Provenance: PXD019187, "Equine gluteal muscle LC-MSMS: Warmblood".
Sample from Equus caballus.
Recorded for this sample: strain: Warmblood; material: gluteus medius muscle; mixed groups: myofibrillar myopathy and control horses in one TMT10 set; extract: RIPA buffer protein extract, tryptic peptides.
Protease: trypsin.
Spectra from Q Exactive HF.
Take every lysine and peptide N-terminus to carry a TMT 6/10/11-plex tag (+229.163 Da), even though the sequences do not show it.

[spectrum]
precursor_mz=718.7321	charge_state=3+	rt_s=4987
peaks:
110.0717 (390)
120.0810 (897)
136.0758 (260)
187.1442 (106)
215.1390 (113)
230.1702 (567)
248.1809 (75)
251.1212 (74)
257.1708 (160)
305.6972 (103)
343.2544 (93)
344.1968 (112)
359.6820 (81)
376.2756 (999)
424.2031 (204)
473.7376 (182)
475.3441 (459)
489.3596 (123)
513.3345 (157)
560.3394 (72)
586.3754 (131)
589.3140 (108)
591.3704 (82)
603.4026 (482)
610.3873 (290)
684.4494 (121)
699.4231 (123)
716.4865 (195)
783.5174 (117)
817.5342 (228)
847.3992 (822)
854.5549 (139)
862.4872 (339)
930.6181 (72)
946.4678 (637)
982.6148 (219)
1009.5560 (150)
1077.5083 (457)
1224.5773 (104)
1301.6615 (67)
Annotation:
120.08 imm. F
187.14 int. LT-CO
215.14 int. LT
230.17 tag ion
376.28 y1
475.34 y2
586.38 y3-NH3
589.31 b4
603.40 y3
716.49 y4
817.53 y5
847.40 b6
930.62 y6
946.47 b7
1077.51 b8
1224.58 b9
Leading candidate: ASSNEEVMFLTIQVK (high)
Elemental formula: C90[13C]8H162N20[15N]2O29S | Monoisotopic mass: 2153.1808 Da | Precursor mass error: -2.9 ppm | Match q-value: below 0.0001 | Source protein: Alpha-2-macroglobulin (A2M, F6RI47) | Protein positions: 94-108 | Observed mass: 2153.174 Da